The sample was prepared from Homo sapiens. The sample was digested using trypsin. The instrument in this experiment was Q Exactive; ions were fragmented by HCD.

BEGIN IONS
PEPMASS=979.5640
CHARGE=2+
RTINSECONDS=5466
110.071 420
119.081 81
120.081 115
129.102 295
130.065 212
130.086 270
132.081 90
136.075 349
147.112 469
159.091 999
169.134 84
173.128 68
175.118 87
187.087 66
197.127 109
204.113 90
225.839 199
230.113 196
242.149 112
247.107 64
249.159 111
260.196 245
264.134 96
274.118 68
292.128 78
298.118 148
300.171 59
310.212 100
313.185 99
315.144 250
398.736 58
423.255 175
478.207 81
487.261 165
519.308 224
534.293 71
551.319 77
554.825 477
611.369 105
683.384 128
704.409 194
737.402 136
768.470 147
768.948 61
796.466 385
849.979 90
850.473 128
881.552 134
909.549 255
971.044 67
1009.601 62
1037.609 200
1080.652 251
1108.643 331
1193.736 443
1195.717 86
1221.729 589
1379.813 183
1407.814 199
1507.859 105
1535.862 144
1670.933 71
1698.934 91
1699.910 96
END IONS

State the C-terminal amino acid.
That is lysine (K).

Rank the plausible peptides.
TQTRPVIIQALWQYIK (99%)

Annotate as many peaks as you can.
y1-H2O 129.102
y1-NH3 130.086
immonium Y 136.075
y1 147.112
immonium W 159.091
PV-CO internal 169.134
PV internal 197.127
b2 230.113
IQ internal 242.149
y2 260.196
QY-CO internal 264.134
QY internal 292.128
LW internal 300.171
PVI internal 310.212
IQA internal 313.185
WQ internal 315.144
y3 423.255
WQY internal 478.207
b4 487.261
b9^2 519.308
y4-NH3 534.293
y4 551.319
b10^2 554.825
b11^2 611.369
b6 683.384
b12^2 704.409
y5 737.402
a7 768.470
b7 796.466
b14^2 849.979
y6 850.473
a8 881.552
b8 909.549
precursor-NH3^2 971.044
b9 1037.609
a10 1080.652
b10 1108.643
a11 1193.736
b11 1221.729
a12 1379.813
b12 1407.814
b13 1535.862
a14 1670.933
b14 1698.934

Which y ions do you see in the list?
y1, y2, y3, y4, y5 and y6.

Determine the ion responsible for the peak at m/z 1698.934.
The peak at m/z 1698.934 is b14: the first 14 residues (TQTRPVIIQALWQY), charge 1+.